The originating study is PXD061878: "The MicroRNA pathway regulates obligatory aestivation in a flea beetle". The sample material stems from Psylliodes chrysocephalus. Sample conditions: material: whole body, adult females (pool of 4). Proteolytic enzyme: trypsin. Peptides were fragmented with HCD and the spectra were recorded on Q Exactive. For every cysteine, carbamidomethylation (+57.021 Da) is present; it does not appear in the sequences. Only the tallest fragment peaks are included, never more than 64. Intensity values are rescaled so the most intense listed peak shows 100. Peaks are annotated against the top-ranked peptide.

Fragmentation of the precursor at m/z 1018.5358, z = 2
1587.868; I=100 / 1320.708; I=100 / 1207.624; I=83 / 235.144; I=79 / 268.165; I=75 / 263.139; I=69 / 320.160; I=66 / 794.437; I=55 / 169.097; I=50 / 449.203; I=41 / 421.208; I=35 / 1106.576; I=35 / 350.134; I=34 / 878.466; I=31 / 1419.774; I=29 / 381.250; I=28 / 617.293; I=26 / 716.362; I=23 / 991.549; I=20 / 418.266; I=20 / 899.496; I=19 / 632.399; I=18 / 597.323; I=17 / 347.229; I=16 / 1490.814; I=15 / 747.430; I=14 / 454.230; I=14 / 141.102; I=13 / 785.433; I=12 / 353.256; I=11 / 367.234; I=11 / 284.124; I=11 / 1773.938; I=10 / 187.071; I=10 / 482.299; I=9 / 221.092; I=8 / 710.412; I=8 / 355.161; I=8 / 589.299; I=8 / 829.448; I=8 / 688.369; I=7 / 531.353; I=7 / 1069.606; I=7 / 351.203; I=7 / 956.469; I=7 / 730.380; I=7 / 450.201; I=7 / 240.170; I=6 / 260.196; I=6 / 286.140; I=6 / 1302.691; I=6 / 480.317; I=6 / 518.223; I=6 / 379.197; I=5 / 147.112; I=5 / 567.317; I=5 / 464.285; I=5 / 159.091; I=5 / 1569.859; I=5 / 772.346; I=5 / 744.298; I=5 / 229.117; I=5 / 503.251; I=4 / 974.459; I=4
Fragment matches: 147.112 is y1 +K, 260.196 is y2 +L, 347.229 is y3 +S, 418.266 is y4 +A, 531.353 is y5 +I, 632.399 is y6 +T, 747.430 is y7 +D, 878.466 is y8 +M, 991.549 is y9 +I, 1106.576 is y10 +D, 1207.624 is y11 +T, 1320.708 is y12 +L, 1419.774 is y13 +V, 1490.814 is y14 +A, 1587.868 is y15 +P, 794.437 is y15²⁺, 1773.938 is y17 +GE, 263.139 is b2 +VY, 320.160 is b3 +G, 449.203 is b4 +E, 617.293 is b6 +PA, 716.362 is b7 +V, 829.448 is b8 +L, 1302.691 is y12-H2O, 1569.859 is y15-H2O, 785.433 is y15-H2O²⁺, 235.144 is a2, 421.208 is a4, 589.299 is a6, 688.369 is a7, 141.102 is int(PA-CO), 169.097 is int(PA), 187.071 is int(GE), 221.092 is int(YG), 229.117 is int(DI), 268.165 is int(PAV), 284.124 is int(GEP), 350.134 is int(YGE), 355.161 is int(GEPA), 381.250 is int(PAVL), 482.299 is int(PAVLT), 597.323 is int(PAVLTD)
Potential peptides:
#1 VYGEPAVLTDIMDTIASLK | 0.99
PTMs: none
Calculated monoisotopic mass: 2035.0547 Da
Error: +1.1 ppm
Bonds covered: 17 of 18
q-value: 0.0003
Protein's organism: Psylliodes chrysocephalus
Order taken from the database: V1-Y2